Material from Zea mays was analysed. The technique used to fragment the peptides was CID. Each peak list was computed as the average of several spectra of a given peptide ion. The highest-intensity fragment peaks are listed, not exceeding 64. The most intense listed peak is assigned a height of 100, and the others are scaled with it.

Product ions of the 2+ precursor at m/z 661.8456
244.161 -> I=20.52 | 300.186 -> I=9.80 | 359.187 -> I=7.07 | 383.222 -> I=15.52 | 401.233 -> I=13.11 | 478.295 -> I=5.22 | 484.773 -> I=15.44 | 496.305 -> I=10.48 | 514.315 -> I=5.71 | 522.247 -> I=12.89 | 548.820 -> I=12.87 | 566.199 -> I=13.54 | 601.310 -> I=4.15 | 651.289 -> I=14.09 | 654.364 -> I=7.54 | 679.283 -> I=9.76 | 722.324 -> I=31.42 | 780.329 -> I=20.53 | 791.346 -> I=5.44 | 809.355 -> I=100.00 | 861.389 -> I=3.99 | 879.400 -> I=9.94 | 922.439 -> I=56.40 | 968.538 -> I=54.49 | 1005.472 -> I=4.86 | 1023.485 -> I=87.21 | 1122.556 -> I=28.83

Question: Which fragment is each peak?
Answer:
| m/z | ion |
|---|---|
| 244.16 | y2 |
| 300.19 | b3 |
| 359.19 | y3 |
| 383.22 | b4-H2O |
| 401.23 | b4 |
| 496.31 | b5-H2O |
| 514.32 | b5 |
| 522.25 | y4 |
| 651.29 | y5 |
| 722.32 | y6 |
| 791.35 | y7-H2O |
| 809.36 | y7 |
| 922.44 | y8 |
| 1005.47 | y9-H2O |
| 1023.49 | y9 |
| 1122.56 | y10 |

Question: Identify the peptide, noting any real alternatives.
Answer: SLVTLSAEYDPK - 0.99